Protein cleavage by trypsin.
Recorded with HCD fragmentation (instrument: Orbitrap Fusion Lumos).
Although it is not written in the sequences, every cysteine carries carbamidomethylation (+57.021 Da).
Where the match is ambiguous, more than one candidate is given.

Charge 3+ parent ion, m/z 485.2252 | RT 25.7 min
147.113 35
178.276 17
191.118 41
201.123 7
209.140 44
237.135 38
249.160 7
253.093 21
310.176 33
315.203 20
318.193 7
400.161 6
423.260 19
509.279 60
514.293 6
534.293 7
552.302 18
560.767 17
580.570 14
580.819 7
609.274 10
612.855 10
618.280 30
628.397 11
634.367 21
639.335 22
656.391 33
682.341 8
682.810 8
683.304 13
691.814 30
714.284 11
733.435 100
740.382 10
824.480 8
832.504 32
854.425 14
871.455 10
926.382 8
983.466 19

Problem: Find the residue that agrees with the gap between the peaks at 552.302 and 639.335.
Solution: Gap 87.033: serine (S), residue mass 87.032.

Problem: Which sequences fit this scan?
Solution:
1. AFDHENTSELYK (very high, 99%)

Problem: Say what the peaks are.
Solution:
m/z 147.113: y1
m/z 191.118: a2
m/z 253.093: internal DH
m/z 310.176: y2
m/z 400.161: internal FDH
m/z 423.260: y3
m/z 534.293: y4-H2O
m/z 552.302: y4
m/z 560.767: y9 2+
m/z 609.274: y10-H2O 2+
m/z 618.280: y10 2+
m/z 639.335: y5
m/z 682.810: y11-H2O 2+
m/z 683.304: y11-NH3 2+
m/z 691.814: y11 2+
m/z 714.284: b6
m/z 740.382: y6
m/z 854.425: y7
m/z 983.466: y8

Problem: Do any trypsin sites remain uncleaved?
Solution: It has none.

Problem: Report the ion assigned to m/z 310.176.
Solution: Identity of m/z 310.176: y2 - the last 2 residues (YK), charge 1+.

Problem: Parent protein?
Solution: Abnormal spindle-like microcephaly-associated protein (ASPM, Q8IZT6, Homo sapiens), residues 1196 to 1207.